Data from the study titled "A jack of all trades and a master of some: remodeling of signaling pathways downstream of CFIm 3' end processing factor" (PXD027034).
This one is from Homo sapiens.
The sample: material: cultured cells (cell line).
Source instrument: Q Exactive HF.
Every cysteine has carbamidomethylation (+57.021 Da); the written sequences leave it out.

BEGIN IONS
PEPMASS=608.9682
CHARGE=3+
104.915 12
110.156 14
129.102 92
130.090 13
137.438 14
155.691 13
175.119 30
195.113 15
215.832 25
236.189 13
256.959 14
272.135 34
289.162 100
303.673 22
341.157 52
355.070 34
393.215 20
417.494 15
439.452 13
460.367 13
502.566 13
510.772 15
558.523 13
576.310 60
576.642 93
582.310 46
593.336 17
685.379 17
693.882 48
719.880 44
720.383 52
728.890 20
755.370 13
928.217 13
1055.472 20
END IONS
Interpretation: unidentified